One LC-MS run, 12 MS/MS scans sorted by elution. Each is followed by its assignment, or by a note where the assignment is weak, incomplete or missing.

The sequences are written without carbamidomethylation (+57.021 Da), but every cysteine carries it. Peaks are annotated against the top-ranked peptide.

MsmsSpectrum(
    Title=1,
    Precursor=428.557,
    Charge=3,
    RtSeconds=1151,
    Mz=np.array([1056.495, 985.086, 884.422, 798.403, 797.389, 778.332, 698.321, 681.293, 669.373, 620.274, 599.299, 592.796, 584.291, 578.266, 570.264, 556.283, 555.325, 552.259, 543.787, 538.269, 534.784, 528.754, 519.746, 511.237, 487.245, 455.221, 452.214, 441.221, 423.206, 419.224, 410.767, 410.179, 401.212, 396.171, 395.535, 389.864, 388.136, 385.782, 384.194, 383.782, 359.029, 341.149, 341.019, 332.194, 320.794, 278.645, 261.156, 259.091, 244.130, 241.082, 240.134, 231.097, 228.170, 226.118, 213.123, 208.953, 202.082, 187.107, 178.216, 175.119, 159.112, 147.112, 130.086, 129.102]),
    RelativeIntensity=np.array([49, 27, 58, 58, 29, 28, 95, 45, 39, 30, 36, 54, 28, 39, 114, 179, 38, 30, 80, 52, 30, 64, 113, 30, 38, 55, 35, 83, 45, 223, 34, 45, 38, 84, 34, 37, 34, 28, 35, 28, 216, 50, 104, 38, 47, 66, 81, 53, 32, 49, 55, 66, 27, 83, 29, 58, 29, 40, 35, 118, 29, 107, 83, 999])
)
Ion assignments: 147.112 is y(1) +K, 261.156 is y(2) +N, 332.194 is y(3) +A, 419.224 is y(4) +S, 556.283 is y(5) +H, 278.645 is y(5)^2+, 669.373 is y(6) +I, 798.403 is y(7) +E, 1056.495 is y(9) +EE, 528.754 is y(9)^2+, 592.796 is y(10)^2+ +K, 395.535 is y(10)^3+, 228.170 is b(2) +VK, 129.102 is y(1)-H2O, 130.086 is y(1)-NH3, 244.130 is y(2)-NH3, 401.212 is y(4)-H2O, 538.269 is y(5)-H2O, 455.221 is y(8)-H2O^2+, 519.746 is y(9)-H2O^2+, 584.291 is y(10)-NH3^2+, 388.136 is int(EEE), 410.179 is int(HSAN)
Shortlist:
#1 VKEEEIHSANK, very high, 99%
Matched intensity: 53%
Protein's organism: Homo sapiens
Measured neutral mass: 1282.649 Da

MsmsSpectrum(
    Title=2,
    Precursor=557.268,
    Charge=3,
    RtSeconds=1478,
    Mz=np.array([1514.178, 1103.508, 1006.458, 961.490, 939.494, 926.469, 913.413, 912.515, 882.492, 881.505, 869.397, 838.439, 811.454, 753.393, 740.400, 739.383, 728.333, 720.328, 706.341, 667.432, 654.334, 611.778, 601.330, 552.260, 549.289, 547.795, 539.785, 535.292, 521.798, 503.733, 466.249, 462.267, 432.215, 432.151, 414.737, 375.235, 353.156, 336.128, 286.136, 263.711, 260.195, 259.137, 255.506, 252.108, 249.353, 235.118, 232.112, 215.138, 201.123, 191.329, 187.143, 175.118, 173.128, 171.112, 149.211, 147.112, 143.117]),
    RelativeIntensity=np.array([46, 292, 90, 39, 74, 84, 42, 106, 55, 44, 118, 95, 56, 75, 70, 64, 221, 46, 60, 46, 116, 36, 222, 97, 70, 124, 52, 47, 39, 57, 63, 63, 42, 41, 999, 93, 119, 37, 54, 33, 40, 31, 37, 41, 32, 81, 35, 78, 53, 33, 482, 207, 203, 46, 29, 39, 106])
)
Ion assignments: 175.118 is y(1) +R, 375.235 is y(3) +SL, 462.267 is y(4) +S, 706.341 is y(6) +ED, 869.397 is y(7) +Y, 1006.458 is y(8) +H, 503.733 is y(8)^2+, 1103.508 is y(9) +P, 552.260 is y(9)^2+, 728.333 is y(12)^2+ +TNH, 215.138 is b(2) +TL, 611.778 is y(10)-H2O^2+, 187.143 is a(2), 353.156 is int(TNH)
Shortlist:
#1 TLTNHPHYEDSSLR, very high, 99%
Matched intensity: 35%
Protein's organism: Homo sapiens
Measured neutral mass: 1668.782 Da

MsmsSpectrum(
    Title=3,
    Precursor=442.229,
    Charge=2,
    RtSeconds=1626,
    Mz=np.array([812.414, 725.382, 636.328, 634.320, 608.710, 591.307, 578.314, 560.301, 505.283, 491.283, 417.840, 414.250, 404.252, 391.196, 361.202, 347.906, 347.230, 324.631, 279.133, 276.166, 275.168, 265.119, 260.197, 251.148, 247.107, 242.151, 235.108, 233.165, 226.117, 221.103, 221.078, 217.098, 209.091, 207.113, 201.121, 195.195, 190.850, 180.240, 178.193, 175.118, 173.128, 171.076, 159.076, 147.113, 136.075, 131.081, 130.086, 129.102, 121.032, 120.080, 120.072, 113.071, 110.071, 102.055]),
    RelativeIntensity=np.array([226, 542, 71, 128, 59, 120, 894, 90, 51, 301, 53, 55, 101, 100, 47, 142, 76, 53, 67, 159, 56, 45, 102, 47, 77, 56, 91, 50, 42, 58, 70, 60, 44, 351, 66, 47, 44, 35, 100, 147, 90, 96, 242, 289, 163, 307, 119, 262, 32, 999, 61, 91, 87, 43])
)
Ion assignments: 147.113 is y(1) +K, 260.197 is y(2) +L, 347.230 is y(3) +S, 404.252 is y(4) +G, 491.283 is y(5) +S, 578.314 is y(6) +S, 725.382 is y(7) +F, 812.414 is y(8) +S, 159.076 is b(2) +AS, 129.102 is y(1)-H2O, 130.086 is y(1)-NH3, 560.301 is y(6)-H2O, 131.081 is a(2), 173.128 is int(SL-CO), 201.121 is int(SL), 207.113 is int(SF-CO), 217.098 is int(SF-H2O), 235.108 is int(SF), 120.080 is immonium F
Shortlist:
#1 ASFSSGSLK, very high, 99%
Matched intensity: 67%
Measured neutral mass: 882.443 Da

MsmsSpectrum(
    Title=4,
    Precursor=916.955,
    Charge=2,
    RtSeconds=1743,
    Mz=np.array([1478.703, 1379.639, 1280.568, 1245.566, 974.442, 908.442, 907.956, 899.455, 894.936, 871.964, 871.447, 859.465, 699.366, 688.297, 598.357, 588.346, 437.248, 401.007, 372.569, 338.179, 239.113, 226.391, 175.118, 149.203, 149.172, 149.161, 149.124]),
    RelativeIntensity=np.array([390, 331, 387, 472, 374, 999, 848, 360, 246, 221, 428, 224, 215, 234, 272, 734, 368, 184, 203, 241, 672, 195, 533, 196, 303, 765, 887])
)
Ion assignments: 175.118 is y(1) +R, 588.346 is y(5), 859.465 is y(7) +RD, 239.113 is b(2) +HT, 338.179 is b(3) +V, 437.248 is b(4) +V, 974.442 is b(8), 1245.566 is b(10) +RD, 1280.568 is y(10)-NH3, 1379.639 is y(11)-NH3, 1478.703 is y(12)-NH3, 907.956 is p-H2O^2+, 908.442 is p-NH3^2+
Shortlist:
#1 HTVVVYCDRDTQLAR, high, 90%
Matched intensity: 58%
Protein's organism: Homo sapiens
Measured neutral mass: 1831.895 Da

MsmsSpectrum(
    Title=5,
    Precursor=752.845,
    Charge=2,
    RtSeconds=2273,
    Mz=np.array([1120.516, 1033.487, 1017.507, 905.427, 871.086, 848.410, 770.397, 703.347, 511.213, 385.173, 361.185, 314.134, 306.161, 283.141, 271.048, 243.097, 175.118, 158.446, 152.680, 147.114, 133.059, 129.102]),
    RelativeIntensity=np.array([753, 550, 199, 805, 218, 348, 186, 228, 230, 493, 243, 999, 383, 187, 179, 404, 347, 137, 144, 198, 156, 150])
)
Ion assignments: 175.118 is y(1) +R, 361.185 is y(3) +GE, 848.410 is y(8), 905.427 is y(9) +G, 1033.487 is y(11) +GA, 1120.516 is y(12) +S, 243.097 is b(2) +(+42.01)-AE, 314.134 is b(3) +A, 385.173 is b(4) +A, 511.213 is b(6)-H2O
Shortlist:
#1 (+42.01)-AEAASGAGGTSLEGER, very high, 99%
Matched intensity: 69%
Protein's organism: Homo sapiens
Measured neutral mass: 1503.675 Da

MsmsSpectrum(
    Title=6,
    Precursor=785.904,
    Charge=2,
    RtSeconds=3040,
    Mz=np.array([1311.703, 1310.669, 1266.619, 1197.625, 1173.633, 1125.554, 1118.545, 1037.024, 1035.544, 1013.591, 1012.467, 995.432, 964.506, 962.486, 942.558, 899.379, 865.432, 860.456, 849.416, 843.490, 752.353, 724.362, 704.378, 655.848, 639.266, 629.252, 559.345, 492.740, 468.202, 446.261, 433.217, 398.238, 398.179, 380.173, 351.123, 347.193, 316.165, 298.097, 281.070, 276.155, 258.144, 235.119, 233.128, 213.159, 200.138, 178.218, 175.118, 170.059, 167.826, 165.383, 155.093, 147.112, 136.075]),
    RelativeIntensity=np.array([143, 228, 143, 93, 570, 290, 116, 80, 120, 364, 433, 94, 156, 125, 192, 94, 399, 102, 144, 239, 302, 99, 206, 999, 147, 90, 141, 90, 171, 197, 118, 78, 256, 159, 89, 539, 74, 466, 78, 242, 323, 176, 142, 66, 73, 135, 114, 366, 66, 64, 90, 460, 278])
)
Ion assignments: 147.112 is y(1) +K, 276.155 is y(2) +E, 347.193 is y(3) +A, 446.261 is y(4) +V, 559.345 is y(5) +L, 843.490 is y(8) +NGL, 942.558 is y(9) +V, 1013.591 is y(10) +A, 1173.633 is y(11) +C, 1310.669 is y(12) +H, 655.848 is y(12)^2+, 704.378 is y(13)^2+ +P, 398.179 is b(3) +YPH, 629.252 is b(5) +CA, 899.379 is b(8) +VNG, 1012.467 is b(9) +L, 1125.554 is b(10) +L, 258.144 is y(2)-H2O, 380.173 is b(3)-H2O, 995.432 is b(9)-NH3, 233.128 is a(2), 213.159 is int(LV), 235.119 is int(PH), 298.097 is int(HC), 398.238 is int(NGLL), 468.202 is int(HCAV), 136.075 is immonium Y
Shortlist:
#1 YPHCAVNGLLVAEK, very high, 99%
Matched intensity: 68%
Protein's organism: Homo sapiens
Measured neutral mass: 1569.793 Da

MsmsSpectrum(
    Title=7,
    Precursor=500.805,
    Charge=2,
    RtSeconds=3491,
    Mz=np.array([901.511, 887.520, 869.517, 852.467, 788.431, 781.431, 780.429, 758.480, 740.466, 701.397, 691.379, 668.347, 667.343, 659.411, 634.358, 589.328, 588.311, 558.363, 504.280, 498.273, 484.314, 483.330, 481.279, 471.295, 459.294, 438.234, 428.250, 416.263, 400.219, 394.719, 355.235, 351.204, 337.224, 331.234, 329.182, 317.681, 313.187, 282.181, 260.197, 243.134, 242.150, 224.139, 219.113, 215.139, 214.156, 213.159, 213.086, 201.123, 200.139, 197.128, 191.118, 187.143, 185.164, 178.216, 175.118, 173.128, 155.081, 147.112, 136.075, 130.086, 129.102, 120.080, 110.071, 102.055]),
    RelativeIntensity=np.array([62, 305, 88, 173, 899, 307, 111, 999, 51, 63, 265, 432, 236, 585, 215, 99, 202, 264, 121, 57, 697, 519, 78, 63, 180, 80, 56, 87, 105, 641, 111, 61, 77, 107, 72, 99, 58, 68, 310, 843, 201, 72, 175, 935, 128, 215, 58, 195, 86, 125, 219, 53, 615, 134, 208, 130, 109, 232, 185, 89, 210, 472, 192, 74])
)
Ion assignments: 147.112 is y(1) +K, 260.197 is y(2) +L, 331.234 is y(3) +A, 459.294 is y(4) +Q, 558.363 is y(5) +V, 659.411 is y(6) +T, 758.480 is y(7) +V, 887.520 is y(8) +E, 243.134 is b(2) +LE, 129.102 is y(1)-H2O, 130.086 is y(1)-NH3, 740.466 is y(7)-H2O, 869.517 is y(8)-H2O, 215.139 is a(2), 313.187 is int(QAL), 329.182 is int(TVQ), 400.219 is int(TVQA), 428.250 is int(VTVQ), 102.055 is immonium E
Shortlist:
#1 LEVTVQALK, very high, 99%
Matched intensity: 37%
Protein's organism: Homo sapiens
Measured neutral mass: 999.595 Da

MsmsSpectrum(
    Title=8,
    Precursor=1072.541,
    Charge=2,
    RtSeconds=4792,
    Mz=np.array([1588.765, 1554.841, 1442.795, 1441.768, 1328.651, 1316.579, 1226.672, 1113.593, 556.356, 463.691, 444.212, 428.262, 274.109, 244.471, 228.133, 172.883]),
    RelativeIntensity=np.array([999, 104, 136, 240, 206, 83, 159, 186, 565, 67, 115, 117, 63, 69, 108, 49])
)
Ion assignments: 1588.765 is y(15), 228.133 is b(3) +VAG, 556.356 is b(6) +KTV
Shortlist:
#1 VAGKTVLTSSSPSAM(+15.99)TLSYLD, low, 60%
Measured neutral mass: 2143.067 Da

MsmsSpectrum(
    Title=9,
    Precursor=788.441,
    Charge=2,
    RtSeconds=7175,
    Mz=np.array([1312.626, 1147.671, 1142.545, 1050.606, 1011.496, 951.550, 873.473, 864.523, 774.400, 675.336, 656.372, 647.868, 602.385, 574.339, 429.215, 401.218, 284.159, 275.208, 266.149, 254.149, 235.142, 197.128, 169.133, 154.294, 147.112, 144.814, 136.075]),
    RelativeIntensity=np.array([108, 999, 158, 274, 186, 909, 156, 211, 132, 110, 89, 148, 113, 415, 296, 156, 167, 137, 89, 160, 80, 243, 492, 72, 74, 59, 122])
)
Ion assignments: 147.112 is y(1) +K, 275.208 is y(2) +K, 602.385 is y(5) +EVV, 864.523 is y(7) +YV, 951.550 is y(8) +S, 1050.606 is y(9) +V, 1147.671 is y(10) +P, 574.339 is y(10)^2+, 647.868 is y(11)^2+ +F, 429.215 is b(4), 254.149 is a(3), 401.218 is a(4), 169.133 is int(PV-CO), 197.128 is int(PV), 266.149 is int(PVS-H2O), 284.159 is int(PVS), 675.336 is int(PVSYVE), 136.075 is immonium Y
Shortlist:
#1 (-17.03)-QGIFPVSYVEVVKK, very high, 99%
Matched intensity: 83%
Protein's organism: Homo sapiens
Measured neutral mass: 1574.867 Da

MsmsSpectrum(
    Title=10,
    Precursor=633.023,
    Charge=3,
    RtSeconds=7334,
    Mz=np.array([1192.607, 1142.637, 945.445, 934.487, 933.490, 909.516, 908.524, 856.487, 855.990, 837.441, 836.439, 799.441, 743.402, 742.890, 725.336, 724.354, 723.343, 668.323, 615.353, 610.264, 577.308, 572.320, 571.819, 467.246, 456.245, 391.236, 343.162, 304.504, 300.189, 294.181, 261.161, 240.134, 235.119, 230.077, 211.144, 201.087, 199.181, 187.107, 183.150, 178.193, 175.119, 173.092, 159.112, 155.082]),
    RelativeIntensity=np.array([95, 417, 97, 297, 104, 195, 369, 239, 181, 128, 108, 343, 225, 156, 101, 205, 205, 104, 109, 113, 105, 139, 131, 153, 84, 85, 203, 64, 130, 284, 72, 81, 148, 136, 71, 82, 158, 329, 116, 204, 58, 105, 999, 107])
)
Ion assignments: 294.181 is y(2) +FK, 908.524 is y(8), 1142.637 is y(10) +PH, 571.819 is y(10)^2+, 742.890 is y(13)^2+ +DNL, 799.441 is y(14)^2+ +L, 855.990 is y(15)^2+ +I, 187.107 is b(2) +SV, 300.189 is b(3) +I, 159.112 is a(2), 183.150 is int(LP-CO), 211.144 is int(LP), 230.077 is int(DN), 235.119 is int(PH), 343.162 is int(LDN), 456.245 is int(ILDN), 615.353 is int(PYAIAV), 572.320 is y(10)^2+ M+1, 856.487 is y(15)^2+ M+1
Shortlist:
#1 SVILDNLPHPYAIAVFK, high, 90%
Matched intensity: 59%
Protein's organism: Homo sapiens
Measured neutral mass: 1896.047 Da

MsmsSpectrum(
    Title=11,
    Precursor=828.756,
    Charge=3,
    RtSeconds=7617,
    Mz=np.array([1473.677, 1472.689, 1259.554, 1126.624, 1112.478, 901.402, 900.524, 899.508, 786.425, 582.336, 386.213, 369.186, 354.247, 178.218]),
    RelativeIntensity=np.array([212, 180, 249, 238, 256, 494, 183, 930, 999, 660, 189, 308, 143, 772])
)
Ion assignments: 386.213 is y(3) +PNR, 582.336 is y(5) +PV, 786.425 is y(7) +GF, 899.508 is y(8) +L, 1126.624 is y(10) +NI, 901.402 is b(7), 1112.478 is b(10) +PGG, 1259.554 is b(11) +F, 1472.689 is b(13) +VN, 369.186 is y(3)-NH3
Shortlist:
#1 VLNNHYCPGGFVNILGFPVPNR, high, 90%
Matched intensity: 77%
Protein's organism: Homo sapiens
Measured neutral mass: 2483.246 Da

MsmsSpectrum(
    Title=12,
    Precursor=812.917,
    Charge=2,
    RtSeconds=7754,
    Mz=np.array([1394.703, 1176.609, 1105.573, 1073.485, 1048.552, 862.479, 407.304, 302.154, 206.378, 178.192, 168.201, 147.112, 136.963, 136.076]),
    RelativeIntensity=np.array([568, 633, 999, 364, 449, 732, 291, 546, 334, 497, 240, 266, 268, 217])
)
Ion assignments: 862.479 is y(7), 1048.552 is y(8) +W, 1105.573 is y(9) +G, 1176.609 is y(10) +A, 1394.703 is y(12) +AF, 302.154 is b(3) +MVA, 136.076 is immonium Y
Shortlist:
#1 MVAFAGWSLPVQYR, high, 90%
Matched intensity: 65%
Protein's organism: Homo sapiens
Measured neutral mass: 1623.819 Da

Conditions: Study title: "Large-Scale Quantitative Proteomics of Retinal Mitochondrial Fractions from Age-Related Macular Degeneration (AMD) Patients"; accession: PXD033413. Sample: Homo sapiens. The sample: material: retinal pigment epithelium, organelle-enriched fraction; clinical group: no AMD (Minnesota Grading System stage 1). Protease: trypsin. Instrument for these spectra: Orbitrap Fusion Lumos.